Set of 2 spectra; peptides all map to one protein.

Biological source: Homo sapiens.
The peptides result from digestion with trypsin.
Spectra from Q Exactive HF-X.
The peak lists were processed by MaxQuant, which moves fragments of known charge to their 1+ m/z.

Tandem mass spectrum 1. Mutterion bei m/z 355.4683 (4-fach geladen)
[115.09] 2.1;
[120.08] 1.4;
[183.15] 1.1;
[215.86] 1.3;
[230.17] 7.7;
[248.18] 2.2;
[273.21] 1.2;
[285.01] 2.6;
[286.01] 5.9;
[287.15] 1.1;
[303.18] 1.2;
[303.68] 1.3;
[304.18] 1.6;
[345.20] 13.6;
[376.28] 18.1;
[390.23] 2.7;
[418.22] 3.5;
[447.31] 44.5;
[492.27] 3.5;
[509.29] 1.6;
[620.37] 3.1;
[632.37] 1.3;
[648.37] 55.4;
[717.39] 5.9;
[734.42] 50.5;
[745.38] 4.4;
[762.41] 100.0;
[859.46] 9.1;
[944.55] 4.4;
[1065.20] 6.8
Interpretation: [TMT6plex]-N[Deamidated]FRNPLAK[TMT6plex]
Reliability: 0.99
Matched peaks:
376.28,y1
447.31,y2
345.20,b1
492.27,b2
648.37,b3
762.41,b4
859.46,b5
745.38,b4-NH3
620.37,a3
734.42,a4
304.18,internal-FR
418.22,internal-FRN
120.08,immonium F
230.17,cleaved tag

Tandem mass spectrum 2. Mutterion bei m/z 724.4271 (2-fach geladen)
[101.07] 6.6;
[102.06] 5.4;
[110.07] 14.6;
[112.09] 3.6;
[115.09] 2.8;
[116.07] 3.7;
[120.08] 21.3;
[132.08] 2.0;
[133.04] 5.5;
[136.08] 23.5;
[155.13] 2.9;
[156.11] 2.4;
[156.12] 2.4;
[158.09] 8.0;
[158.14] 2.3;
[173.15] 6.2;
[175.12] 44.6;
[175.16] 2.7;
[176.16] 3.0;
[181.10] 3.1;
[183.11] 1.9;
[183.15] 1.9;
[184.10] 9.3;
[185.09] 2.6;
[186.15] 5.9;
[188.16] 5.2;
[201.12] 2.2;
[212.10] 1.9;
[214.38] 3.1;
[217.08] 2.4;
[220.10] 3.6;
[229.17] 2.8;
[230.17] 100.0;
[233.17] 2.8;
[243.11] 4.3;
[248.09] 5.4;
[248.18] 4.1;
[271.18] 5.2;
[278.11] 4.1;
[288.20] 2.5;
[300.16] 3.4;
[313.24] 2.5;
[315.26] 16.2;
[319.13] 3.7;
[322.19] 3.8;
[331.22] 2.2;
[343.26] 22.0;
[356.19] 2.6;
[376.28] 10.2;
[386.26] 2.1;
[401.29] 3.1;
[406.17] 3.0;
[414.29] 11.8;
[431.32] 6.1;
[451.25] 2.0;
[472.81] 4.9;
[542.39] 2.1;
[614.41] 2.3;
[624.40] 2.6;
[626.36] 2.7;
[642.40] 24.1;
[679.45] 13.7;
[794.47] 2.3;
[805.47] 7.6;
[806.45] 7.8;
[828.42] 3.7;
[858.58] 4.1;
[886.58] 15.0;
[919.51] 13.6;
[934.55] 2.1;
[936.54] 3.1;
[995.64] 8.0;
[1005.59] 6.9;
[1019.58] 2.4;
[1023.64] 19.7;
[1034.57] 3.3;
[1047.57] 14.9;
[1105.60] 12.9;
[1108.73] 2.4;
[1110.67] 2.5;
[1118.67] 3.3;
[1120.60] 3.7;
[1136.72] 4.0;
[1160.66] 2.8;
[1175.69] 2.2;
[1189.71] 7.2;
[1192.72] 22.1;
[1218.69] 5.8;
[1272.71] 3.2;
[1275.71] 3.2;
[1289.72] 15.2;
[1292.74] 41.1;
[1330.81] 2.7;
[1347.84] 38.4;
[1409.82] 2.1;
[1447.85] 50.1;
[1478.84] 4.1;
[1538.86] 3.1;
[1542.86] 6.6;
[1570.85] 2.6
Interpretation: [TMT6plex]-LAK[Succinyl]YNQLLR
Reliability: 0.90
Matched peaks:
175.12,y1
288.20,y2
401.29,y3
806.45,y6
1034.57,y7
1105.60,y8
343.26,b1
414.29,b2
642.40,b3
805.47,b4
919.51,b5
1047.57,b6
1160.66,b7
158.09,y1-NH3
271.18,y2-NH3
626.36,y5-NH3
624.40,b3-H2O
451.25,b5-H2O(2+)
315.26,a1
614.41,a3
1019.58,a6
1447.85,precursor
356.19,internal-NQL
406.17,internal-YNQ
101.07,immonium Q
112.09,immonium R-NH3
136.08,immonium Y
230.17,cleaved tag

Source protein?
Alpha-enolase (ENO1, P06733).

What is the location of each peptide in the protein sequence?
LAKYNQLLR (404-412), NFRNPLAK (427-434).

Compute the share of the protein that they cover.
Coverage 4% (17/434 residues).